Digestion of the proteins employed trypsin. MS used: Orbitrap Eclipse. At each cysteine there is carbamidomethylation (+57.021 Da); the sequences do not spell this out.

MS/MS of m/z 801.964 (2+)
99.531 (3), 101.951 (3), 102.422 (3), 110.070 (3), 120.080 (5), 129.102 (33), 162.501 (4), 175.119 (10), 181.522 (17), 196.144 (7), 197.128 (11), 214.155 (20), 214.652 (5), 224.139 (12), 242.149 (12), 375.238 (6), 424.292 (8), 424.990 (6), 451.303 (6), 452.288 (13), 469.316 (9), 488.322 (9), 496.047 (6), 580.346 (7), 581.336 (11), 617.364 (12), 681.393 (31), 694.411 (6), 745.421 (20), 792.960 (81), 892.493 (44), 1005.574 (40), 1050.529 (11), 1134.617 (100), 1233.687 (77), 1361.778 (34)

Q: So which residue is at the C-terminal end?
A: Arginine (R).

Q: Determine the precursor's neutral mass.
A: Applying (m/z − 1.00728) × 2 yields 1601.913 Da.

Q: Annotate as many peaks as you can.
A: 120.080 = imm(F), 175.119 = y1, 214.155 = a2, 224.139 = b2-H2O, 242.149 = b2, 375.238 = y3, 451.303 = b4-H2O, 452.288 = b4-NH3, 469.316 = b4, 488.322 = y4, 580.346 = b5-H2O, 581.336 = b5-NH3, 617.364 = y5, 681.393 = y11 2+, 694.411 = b6-NH3, 745.421 = y6, 792.960 = precursor-H2O 2+, 892.493 = y7, 1005.574 = y8, 1134.617 = y9, 1233.687 = y10, 1361.778 = y11

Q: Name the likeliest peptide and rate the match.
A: QLKVELFQEIVTR
Probability: 99%

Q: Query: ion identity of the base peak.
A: Ion y9 is the peak at m/z 1134.617: the last 9 residues (ELFQEIVTR), charge 1+.

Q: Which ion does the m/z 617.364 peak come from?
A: The annotation at m/z 617.364 is y5, which stands for the last 5 residues (EIVTR), charge 1+.

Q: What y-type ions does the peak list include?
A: y1, y3, y4, y5, y6, y7, y8, y9, y10 and y11.

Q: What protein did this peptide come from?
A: Rhoptry neck protein RON5 (RON5, S8ERS3), residues 552 to 564.